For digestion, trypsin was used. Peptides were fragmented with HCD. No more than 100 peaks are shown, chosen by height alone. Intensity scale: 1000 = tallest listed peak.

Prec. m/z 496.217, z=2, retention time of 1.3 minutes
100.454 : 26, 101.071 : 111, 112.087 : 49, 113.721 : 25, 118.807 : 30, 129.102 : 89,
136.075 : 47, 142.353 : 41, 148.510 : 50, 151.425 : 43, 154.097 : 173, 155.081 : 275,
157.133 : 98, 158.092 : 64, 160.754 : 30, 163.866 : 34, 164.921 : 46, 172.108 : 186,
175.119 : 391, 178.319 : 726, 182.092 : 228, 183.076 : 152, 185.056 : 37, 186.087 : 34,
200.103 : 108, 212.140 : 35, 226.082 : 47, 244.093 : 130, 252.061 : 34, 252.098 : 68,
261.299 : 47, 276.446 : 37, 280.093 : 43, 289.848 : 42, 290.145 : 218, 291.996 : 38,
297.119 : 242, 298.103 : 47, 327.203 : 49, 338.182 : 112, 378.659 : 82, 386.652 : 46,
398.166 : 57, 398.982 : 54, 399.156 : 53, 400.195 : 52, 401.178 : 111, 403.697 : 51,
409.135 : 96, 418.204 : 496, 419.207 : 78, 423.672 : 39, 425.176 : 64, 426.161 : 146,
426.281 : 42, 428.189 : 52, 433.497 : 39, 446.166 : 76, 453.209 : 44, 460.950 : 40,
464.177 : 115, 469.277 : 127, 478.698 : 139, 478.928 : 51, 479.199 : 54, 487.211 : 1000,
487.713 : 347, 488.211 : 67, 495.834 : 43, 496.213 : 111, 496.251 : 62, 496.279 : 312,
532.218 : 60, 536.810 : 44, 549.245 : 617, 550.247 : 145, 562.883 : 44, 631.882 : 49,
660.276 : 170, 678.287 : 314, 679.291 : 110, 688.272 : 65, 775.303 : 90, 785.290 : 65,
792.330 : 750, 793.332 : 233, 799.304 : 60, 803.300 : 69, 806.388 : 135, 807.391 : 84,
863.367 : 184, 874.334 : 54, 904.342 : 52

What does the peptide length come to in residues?
Peptide length = 8 residues.

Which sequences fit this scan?
QANEMQDR (99%)

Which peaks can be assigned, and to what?
175.119 y1, 290.145 y2, 418.204 y3, 549.245 y4, 678.287 y5, 792.330 y6, 863.367 y7, 200.103 b2, 158.092 y1-NH3, 400.195 y3-H2O, 401.178 y3-NH3, 532.218 y4-NH3, 660.276 y5-H2O, 775.303 y6-NH3, 423.672 y7-NH3 2+, 182.092 b2-H2O, 183.076 b2-NH3, 297.119 b3-NH3, 425.176 b4-H2O, 426.161 b4-NH3, 799.304 b7-H2O, 101.071 a1, 172.108 a2, 487.211 precursor-H2O 2+, 496.213 precursor 2+, 186.087 internal AN, 226.082 internal NE-H2O, 244.093 internal NE, 446.166 internal ANEM, 112.087 R-NH3 immonium, 419.207 y3 isotope, 487.713 precursor-H2O 2+ isotope, 488.211 precursor-H2O 2+ 2nd isotope, 550.247 y4 isotope, 679.291 y5 isotope, 793.332 y6 isotope

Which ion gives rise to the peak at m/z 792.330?
m/z 792.330 represents y6, namely the last 6 residues (NEMQDR), charge 1+.

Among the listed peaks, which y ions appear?
y1, y2, y3, y4, y5, y6 and y7.